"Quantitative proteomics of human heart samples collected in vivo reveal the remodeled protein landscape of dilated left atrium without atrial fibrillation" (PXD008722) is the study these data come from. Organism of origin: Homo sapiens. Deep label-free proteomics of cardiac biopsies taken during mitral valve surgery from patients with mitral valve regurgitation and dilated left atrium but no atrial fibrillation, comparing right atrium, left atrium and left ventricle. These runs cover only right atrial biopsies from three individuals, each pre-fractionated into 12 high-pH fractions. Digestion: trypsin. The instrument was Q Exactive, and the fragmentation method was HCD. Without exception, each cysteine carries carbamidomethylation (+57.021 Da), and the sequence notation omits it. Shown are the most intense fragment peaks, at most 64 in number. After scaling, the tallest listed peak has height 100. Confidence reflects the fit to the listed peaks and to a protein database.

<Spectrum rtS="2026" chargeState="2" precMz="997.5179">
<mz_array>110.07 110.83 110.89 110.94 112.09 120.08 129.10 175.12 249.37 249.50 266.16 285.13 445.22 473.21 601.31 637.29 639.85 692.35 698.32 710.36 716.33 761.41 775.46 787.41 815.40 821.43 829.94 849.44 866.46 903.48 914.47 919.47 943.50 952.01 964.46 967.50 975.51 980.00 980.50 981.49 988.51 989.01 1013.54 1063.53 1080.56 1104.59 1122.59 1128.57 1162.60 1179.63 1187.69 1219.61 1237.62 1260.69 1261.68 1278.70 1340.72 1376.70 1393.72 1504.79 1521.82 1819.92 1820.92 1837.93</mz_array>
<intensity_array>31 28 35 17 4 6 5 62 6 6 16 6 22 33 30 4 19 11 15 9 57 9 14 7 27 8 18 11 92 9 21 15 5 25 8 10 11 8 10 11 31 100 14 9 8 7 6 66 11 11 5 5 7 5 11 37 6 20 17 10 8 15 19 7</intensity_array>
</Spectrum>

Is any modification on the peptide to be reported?
None to report.

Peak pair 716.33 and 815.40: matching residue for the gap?
The spacing of 99.07 matches valine (V), whose residue mass is 99.07.

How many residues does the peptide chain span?
Number of residues: 16.

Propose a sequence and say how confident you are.
* STFHKDVVVDLVCYRR [high, 99%]

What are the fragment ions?
ion	m/z
precursor-NH3++	989.01
y6	866.46
b10	1128.57
y1	175.12
b6	716.33
y10	1278.70
b4	473.21
imm H	110.07
precursor-H2O++	988.51
b5	601.31
b7	815.40
a4	445.22
b8	914.47
y11-NH3	1376.70
b15 13C	1820.92
y10++	639.85
y13++	829.94
y11	1393.72
internal HK	266.16
b15	1819.92
b6-H2O	698.32
b9	1013.54
y9-NH3	1162.60
y6-NH3	849.44
y7	981.49
y9	1179.63
y10-NH3	1261.68
y12-NH3	1504.79
y14++	903.48
y12++	761.41
y8-NH3	1063.53
y12	1521.82
y13-NH3++	821.43
y7-NH3	964.46
y8	1080.56
a7	787.41
internal FH	285.13
imm F	120.08
b12	1340.72
y10-H2O	1260.69
y4-NH3	637.29
imm R-NH3	112.09

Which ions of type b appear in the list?
b4, b5, b6, b7, b8, b9, b10, b12 and b15.